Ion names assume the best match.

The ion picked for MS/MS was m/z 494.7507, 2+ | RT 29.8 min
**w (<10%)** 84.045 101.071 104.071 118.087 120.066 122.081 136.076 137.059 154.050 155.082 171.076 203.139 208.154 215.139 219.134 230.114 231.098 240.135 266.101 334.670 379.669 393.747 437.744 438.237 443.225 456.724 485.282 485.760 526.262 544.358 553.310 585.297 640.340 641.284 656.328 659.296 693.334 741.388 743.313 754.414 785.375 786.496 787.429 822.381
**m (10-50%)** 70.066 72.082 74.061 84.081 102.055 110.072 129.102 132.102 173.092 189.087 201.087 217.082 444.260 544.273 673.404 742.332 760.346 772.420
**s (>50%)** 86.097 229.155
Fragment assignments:
* 132.102 = y1 +L
* 229.155 = y2 +P
* 772.420 = y7
* 217.082 = b2 +SE
* 659.296 = b6
* 760.346 = b7 +T
* 754.414 = y7-H2O
* 641.284 = b6-H2O
* 742.332 = b7-H2O
* 189.087 = a2
* 155.082 = int AT-H2O
* 173.092 = int AT
* 443.225 = int ENKA
* 70.066 = immonium P
* 74.061 = immonium T
* 84.045 = immonium E-H2O
* 84.081 = immonium K-NH3
* 86.097 = immonium L/I
* 102.055 = immonium E
Interpretation: SEENKATPL
Match probability: 99%
Mods: none; Precursor error: -0.4 ppm; Explained intensity: 53%; Backbone bonds with an ion: 4 of 8; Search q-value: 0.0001; Organism: Homo sapiens; Precursor neutral mass: 987.487 Da

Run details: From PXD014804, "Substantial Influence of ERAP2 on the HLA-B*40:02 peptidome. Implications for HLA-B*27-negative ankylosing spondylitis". This sample is of Homo sapiens origin. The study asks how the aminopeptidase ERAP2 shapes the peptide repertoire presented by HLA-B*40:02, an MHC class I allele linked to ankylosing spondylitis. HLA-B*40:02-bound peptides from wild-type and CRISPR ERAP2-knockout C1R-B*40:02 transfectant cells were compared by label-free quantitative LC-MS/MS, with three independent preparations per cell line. Recorded for this sample: strain: HMy2.C1R transfected with HLA-B*40:02; material: B lymphoblastoid cells; extract: HLA class I-bound peptides (W6/32 immunoaffinity, acid elution). Note that the peptides were measured with no protease digestion. Data were collected with HCD fragmentation on Q Exactive.